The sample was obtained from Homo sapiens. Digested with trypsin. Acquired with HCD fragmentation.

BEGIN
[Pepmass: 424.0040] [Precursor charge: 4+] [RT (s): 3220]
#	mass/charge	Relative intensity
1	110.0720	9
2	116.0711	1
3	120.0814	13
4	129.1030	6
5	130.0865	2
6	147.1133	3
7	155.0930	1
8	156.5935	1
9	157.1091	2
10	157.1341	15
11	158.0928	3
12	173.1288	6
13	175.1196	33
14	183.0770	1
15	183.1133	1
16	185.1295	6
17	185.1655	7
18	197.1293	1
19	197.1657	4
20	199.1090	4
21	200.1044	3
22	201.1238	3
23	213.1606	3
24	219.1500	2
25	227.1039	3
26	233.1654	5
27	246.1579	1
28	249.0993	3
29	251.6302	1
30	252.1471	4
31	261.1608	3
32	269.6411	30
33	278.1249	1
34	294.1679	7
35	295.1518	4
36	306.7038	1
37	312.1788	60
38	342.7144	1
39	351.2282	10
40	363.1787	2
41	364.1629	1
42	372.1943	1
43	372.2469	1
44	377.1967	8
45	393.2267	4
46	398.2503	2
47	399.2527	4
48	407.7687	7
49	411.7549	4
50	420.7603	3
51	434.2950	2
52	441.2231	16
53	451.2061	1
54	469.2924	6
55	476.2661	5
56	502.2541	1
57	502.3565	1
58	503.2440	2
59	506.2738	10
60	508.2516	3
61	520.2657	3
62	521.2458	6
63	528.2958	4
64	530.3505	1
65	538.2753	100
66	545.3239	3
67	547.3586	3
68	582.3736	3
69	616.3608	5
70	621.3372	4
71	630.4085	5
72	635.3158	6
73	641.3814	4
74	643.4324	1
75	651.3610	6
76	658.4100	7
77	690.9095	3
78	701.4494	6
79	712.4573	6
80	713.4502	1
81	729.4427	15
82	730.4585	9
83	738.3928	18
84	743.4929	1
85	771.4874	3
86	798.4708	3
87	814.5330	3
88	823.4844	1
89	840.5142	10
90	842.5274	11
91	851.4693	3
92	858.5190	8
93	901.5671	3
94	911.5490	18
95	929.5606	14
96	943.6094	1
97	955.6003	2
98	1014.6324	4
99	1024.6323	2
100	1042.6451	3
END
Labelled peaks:
y1 +R	175.12
y2 +H	312.18
y2++	156.59
y3 +E	441.22
y4 +P	538.28
y4++	269.64
y5 +L	651.36
y6 +S	738.39
y7 +L	851.47
y11++	690.91
b2 +IA	185.13
b5 +QLR	582.37
b6 +F	729.44
b7 +L	842.53
b9 +LS	1042.65
y1-H2O	157.11
y1-NH3	158.09
y2-H2O	294.17
y2-NH3	295.15
y4-H2O	520.27
y4-NH3	521.25
b9-H2O	1024.63
a2	157.13
a6	701.45
a7	814.53
LS-CO internal	173.13
LS-H2O internal	183.11
PE-CO internal	199.11
AQ internal	200.10
LS internal	201.12
PE internal	227.10
FL-CO internal	233.17
FL internal	261.16
PEH internal	364.16
QLR internal	398.25
AQLR internal	469.29
LRFL internal	530.35
QLRF internal	545.32
imm H	110.07
imm F	120.08
Matches:
1) IAQLRFLLSLPEHR - 99%
Molecular formula: C78H129N23O19
Precursor mass error: +2.0 ppm
Matched intensity: 64%
Protein: 26S proteasome non-ATPase regulatory subunit 6 (PSMD6, Q15008)
Protein positions: 19-32
Species: Homo sapiens
Order not shown by the fragments: I1-A2, L4-R5